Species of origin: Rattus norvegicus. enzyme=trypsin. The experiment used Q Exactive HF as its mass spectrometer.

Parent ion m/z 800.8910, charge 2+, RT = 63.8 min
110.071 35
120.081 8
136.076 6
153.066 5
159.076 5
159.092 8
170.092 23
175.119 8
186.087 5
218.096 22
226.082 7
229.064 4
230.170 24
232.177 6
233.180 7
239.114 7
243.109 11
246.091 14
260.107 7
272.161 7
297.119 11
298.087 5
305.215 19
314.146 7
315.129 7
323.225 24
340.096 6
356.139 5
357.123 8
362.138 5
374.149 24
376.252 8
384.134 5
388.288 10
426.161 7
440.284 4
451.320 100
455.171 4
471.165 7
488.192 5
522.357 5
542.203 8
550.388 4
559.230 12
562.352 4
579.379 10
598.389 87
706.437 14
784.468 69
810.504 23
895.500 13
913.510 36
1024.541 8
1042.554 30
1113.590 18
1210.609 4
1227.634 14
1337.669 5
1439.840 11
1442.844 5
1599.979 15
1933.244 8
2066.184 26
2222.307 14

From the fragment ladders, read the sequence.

The neutral mass is 1599.767 Da for the 2+ precursor at m/z 800.8910.

y ladder (C-terminus first), start = water + proton (19.018):
y1 451.320: +432.302 = K(+304.21)
y2 598.389: +147.069 = F
y3 784.468: +186.079 = W
y4 913.510: +129.042 = E
y5 1042.554: +129.044 = E
y6 1113.590: +71.036 = A
y7 1227.634: +114.044 = N
From the last y ion to the whole peptide (MH+): 373.14 = an unresolved gap

Reading from the N-terminal end, the b series starts at a proton (1.007):
b2 246.091: +245.084 = a gap that may be M + N (this step gives no order)
b3 374.149: +128.058 = Q
b4 488.192: +114.043 = N
b5 559.230: +71.038 = A

From these steps alone: [245.084]QNAEEWFK(tmtpro).

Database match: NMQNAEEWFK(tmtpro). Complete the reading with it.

245.084 = NM (calculated 245.083)
Its calculated mass is 1599.768 Da, and the precursor gives 1599.767.

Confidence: very high, 99%
Explained peaks: 451.320 (y1) | 598.389 (y2) | 784.468 (y3) | 913.510 (y4) | 1042.554 (y5) | 1113.590 (y6) | 1227.634 (y7) | 246.091 (b2) | 374.149 (b3) | 488.192 (b4) | 559.230 (b5) | 895.500 (y4-18) | 1024.541 (y5-18) | 1210.609 (y7-17) | 1337.669 (y8-18) | 229.064 (b2-17) | 356.139 (b3-18) | 357.123 (b3-17) | 471.165 (b4-17) | 542.203 (b5-17) | 218.096 (a2) | 186.087 (internal NA) | 243.109 (internal QN) | 260.107 (internal MQ) | 297.119 (internal NAE-18) | 314.146 (internal QNA) | 315.129 (internal NAE) | 120.081 (imm. F) | 159.092 (imm. W) | 305.215 (whole tag)